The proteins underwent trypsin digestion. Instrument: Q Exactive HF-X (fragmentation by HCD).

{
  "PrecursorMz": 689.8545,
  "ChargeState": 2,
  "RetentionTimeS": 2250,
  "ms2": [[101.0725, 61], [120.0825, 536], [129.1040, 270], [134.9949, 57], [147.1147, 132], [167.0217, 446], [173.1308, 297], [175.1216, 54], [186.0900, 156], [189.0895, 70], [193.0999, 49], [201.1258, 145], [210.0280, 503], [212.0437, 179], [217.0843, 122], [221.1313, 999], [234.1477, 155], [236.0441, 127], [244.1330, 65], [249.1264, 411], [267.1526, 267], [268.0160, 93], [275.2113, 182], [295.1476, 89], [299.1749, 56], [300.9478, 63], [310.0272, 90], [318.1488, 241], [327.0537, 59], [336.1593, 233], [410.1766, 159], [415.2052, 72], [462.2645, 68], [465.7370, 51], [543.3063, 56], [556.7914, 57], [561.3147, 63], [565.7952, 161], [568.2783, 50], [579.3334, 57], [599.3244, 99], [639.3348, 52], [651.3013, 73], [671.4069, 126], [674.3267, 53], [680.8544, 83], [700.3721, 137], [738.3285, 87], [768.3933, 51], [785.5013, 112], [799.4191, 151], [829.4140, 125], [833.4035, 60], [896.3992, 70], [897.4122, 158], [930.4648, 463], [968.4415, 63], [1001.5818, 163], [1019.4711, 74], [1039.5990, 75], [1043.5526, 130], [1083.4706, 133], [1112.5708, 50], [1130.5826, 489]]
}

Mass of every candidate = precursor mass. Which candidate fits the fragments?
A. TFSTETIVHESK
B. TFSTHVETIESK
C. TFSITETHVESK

The answer is TFSITETHVESK, option C.

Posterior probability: 99%
Annotated peaks:
  221.1313 a2+
  120.0825 immonium F
  1130.5826 y10+
  930.4648 y8+
  249.1264 b2+
  173.1308 internal SI-CO
  129.1040 y1-H2O+
  318.1488 b3-H2O+
  336.1593 b3+
  565.7952 y10++
  234.1477 y2+
  201.1258 internal SI
  700.3721 y6+
  147.1147 y1+
  1043.5526 y9+
  829.4140 y7+
  217.0843 internal ES
  599.3244 y5+
  680.8544 parent-H2O++
  189.0895 internal ES-CO
  462.2645 y4+
  556.7914 y10-H2O++
  639.3348 y11++
  465.7370 y8++
  1112.5708 y10-H2O+